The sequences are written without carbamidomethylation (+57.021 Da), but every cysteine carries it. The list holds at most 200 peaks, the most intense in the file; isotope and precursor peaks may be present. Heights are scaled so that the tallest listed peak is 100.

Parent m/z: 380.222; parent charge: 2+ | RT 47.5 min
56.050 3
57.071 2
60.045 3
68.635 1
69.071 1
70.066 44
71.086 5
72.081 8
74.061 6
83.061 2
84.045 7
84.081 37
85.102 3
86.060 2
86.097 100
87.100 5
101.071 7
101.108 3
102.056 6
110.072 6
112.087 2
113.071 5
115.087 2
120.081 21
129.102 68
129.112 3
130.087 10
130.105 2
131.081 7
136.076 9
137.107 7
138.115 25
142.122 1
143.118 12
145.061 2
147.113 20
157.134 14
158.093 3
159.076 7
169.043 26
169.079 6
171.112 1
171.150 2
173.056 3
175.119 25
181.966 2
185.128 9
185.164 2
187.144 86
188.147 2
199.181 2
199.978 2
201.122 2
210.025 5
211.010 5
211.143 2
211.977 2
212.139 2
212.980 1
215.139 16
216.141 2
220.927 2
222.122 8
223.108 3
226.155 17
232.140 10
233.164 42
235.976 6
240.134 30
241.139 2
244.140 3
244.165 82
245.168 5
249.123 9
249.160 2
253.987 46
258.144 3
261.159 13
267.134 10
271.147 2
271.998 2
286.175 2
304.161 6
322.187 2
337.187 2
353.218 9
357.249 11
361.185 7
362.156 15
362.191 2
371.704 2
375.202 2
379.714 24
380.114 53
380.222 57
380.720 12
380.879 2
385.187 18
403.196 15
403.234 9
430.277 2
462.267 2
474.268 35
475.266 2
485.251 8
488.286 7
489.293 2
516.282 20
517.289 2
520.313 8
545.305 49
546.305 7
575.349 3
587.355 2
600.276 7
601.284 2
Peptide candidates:
1. TLALEGR - very strong
PTMs: none
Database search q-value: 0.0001
Organism: Pseudomonas aeruginosa
Order taken from the database: T1-L2
Peak annotations: 86.10 (imm. L/I) | 187.14 (a2+) | 380.22 (prec++) | 545.31 (y5+) | 474.27 (y4+) | 175.12 (y1+) | 215.14 (b2+) | 380.72 (prec++ 13C) | 232.14 (y2+) | 546.31 (y5+ 13C) | 84.05 (imm. E-H2O) | 361.19 (y3+) | 74.06 (a1+) | 102.06 (imm. E) | 87.10 (imm. L/I 13C) | 129.11 (imm. R) | 158.09 (y1-NH3+) | 475.27 (y4+ 13C) | 188.15 (a2+ 13C) | 362.19 (y3+ 13C) | 112.09 (imm. R-NH3) | 371.70 (prec-NH3++) | 286.18 (b3+) | 216.14 (b2+ 13C)

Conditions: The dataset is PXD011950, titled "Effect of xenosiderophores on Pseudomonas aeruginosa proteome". The sample derives from Pseudomonas aeruginosa PAO1. Experimental condition: strain: PAO1; material: cell lysate; medium: iron-starvation medium. Proteins were proteolysed with trypsin. The instrument used was Q Exactive.